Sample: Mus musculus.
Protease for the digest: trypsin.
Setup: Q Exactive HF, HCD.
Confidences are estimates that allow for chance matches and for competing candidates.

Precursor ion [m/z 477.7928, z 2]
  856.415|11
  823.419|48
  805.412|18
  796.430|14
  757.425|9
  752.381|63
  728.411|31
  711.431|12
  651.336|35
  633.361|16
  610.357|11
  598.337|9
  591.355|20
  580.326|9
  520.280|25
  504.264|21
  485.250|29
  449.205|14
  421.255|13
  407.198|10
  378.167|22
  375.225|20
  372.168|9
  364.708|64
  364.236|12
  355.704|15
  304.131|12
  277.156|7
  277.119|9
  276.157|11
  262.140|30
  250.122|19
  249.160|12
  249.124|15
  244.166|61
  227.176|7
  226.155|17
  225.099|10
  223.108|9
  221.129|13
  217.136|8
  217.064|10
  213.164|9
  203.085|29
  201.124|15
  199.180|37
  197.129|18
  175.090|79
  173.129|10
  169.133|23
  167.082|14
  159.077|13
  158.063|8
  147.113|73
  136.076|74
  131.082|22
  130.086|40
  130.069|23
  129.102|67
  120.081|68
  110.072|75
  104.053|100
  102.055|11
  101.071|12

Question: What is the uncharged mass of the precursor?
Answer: Taking the proton mass 1.00728 off the m/z and then multiplying by 2 gives 953.571 Da.

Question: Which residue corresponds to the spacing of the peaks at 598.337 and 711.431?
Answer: Gap of 113.094 observed, consistent with residue mass 113.084 for leucine or isoleucine (L/I).

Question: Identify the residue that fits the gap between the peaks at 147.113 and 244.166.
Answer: The match is proline (P): gap 97.053, residue mass 97.053.

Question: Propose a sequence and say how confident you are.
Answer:
  LLHSFLPK (firm)

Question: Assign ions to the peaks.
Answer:
Imm-H 110.072
Imm-F 120.081
y1-H2O 129.102
y1-NH3 130.086
y1 147.113
a2 199.180
y2-H2O 226.155
b2 227.176
y2 244.166
y6-H2O++ 355.704
b3 364.236
y6++ 364.708
internal HSF 372.168
y7++ 421.255
internal LHSF 485.250
b5-H2O 580.326
y5 591.355
b5 598.337
b6 711.431
y6 728.411
Another precursor seems to contribute: MATFEIDK (2+, m/z 477.73): b2 203.085, y2 262.140, b3 304.131, y3 375.225, y4 504.264, y5 651.336, y6 752.381, y7 823.419